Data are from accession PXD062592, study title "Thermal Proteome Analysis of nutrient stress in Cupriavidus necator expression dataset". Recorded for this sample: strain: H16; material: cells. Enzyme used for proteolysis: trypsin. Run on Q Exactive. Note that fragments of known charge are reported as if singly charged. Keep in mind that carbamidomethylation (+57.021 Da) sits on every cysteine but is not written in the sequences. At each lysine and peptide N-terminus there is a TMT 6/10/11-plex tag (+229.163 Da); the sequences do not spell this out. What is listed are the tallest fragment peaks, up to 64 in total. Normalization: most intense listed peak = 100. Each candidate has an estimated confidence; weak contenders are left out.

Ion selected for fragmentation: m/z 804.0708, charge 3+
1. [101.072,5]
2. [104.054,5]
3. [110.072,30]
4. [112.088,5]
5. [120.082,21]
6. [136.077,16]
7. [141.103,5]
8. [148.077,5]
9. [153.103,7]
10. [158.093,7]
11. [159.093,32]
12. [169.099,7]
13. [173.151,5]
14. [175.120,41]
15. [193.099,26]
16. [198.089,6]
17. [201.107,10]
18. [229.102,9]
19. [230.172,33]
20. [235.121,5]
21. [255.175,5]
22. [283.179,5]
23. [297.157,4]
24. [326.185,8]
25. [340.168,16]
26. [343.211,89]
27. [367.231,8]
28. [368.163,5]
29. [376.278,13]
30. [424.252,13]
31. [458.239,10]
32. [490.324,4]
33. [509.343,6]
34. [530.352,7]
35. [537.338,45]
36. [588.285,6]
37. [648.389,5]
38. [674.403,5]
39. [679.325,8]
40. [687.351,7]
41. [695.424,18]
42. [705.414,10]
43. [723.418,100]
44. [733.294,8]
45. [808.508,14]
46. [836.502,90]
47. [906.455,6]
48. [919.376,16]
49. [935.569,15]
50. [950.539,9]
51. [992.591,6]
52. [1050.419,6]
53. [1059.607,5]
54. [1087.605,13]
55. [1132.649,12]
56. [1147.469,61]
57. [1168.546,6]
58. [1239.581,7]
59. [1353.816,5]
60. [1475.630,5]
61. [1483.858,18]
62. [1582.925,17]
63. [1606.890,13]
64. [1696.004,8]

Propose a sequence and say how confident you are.
HGIWLVGGTLPMWCDDPAR
Estimated probability: 99%

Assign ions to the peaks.
723.418 -> b4, 836.502 -> b5, 343.211 -> y3, 1147.469 -> y9, 537.338 -> b3, 175.120 -> y1, 230.172 -> tag ion, 159.093 -> W immonium, 110.072 -> H immonium, 695.424 -> a4, 919.376 -> y7, 935.569 -> b6, 808.508 -> a5, 424.252 -> b2, 1132.649 -> b9-H2O, 458.239 -> y4, 201.107 -> internal PM-CO, 705.414 -> b4-H2O, 229.102 -> internal PM, 326.185 -> y3-NH3, 367.231 -> b1, 733.294 -> y6, 158.093 -> y1-NH3, 169.099 -> internal PA, 509.343 -> a3, 992.591 -> b7, 1050.419 -> y8, 141.103 -> internal PA-CO, 112.088 -> R-NH3 immonium, 104.054 -> M immonium

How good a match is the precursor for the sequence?
The calculated m/z equals 804.0714; accordingly, the error equals -0.8 ppm.

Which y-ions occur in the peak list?
y1, y3, y4, y6, y7, y8 and y9.